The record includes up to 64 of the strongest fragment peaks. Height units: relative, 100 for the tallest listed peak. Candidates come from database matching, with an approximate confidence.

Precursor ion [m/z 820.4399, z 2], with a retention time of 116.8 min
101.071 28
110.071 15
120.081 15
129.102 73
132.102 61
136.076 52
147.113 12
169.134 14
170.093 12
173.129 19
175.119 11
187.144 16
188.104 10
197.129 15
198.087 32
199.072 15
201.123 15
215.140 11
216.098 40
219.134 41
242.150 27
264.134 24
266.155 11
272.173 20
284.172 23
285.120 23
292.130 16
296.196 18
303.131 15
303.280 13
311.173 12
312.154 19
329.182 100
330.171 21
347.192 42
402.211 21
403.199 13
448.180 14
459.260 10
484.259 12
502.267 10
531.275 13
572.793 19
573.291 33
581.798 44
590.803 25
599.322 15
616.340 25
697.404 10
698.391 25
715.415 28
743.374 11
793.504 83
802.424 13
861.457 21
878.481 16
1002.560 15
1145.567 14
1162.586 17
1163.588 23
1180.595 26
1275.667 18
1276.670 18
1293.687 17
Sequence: QYKPVVYSNTIQSL
Probability correct: 0.99
Monoisotopic mass: 1638.8617 Da
Precursor mass error: +2.1 ppm
Bond coverage: 8 of 13
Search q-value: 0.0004
From protein: Guanine nucleotide-binding protein G(o) subunit alpha (GNAO1, P09471)
Neutral mass: 1638.865 Da
Order not fixed by the main ion series: Q1-Y2, K3-V5, S8-T10
Interpreted peaks: y1 (132.102); y2 (219.134); y3 (347.192); b2 (292.130); b5 (616.340); b6 (715.415); b7 (878.481); b10 (1180.595); b10++ (590.803); b11 (1293.687); y2-H2O (201.123); y3-H2O (329.182); b3-H2O (402.211); b3-NH3 (403.199); b5-NH3 (599.322); b6-H2O (697.404); b6-NH3 (698.391); b7-NH3 (861.457); b9-H2O++ (531.275); b10-H2O (1162.586); b10-H2O++ (581.798); b11-H2O (1275.667); b11-NH3 (1276.670); a1 (101.071); a2 (264.134); PV-CO internal (169.134); TI-CO internal (187.144); NT-CO internal (188.104); PV internal (197.129); NT-H2O internal (198.087); TI internal (215.140); NT internal (216.098); IQ internal (242.150); SNT-H2O internal (285.120); PVV internal (296.196); SNT internal (303.131); PVVY internal (459.260); imm(Y) (136.076); b10-H2O iso1 (1163.588)

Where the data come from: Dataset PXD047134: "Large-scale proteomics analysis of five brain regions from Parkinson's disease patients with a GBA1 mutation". Organism of origin: Homo sapiens. Experimental condition: material: brain tissue; clinical group: idiopathic Parkinson's disease. Proteolysis: trypsin. Data were collected with HCD fragmentation on Q Exactive HF.